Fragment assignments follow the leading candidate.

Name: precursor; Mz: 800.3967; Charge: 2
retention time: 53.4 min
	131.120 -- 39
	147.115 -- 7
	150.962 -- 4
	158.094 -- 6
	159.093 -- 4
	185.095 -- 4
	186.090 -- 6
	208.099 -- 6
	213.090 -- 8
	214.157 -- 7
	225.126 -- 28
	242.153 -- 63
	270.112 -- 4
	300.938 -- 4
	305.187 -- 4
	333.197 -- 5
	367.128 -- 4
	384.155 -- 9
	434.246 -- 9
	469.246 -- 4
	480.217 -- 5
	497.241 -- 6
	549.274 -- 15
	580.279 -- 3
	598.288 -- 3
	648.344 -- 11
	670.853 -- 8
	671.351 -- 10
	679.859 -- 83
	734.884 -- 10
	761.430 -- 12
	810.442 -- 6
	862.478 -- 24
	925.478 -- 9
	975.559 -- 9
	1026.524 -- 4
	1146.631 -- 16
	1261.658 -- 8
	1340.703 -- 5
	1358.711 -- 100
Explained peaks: {"y1": 147.115, "b2": 186.090, "a2": 158.094, "y3": 305.187}
Candidates, best first: {"NASTDDANFLFVGTK": 0.60}

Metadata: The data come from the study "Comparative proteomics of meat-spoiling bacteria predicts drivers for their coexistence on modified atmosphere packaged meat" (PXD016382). Recorded for this sample: material: bacterial cells; medium: meat simulation medium; time: exponential growth phase. Proteins were subjected to digestion with trypsin. The peptide ions were fragmented by HCD; the mass spectrometer was Q Exactive HF-X.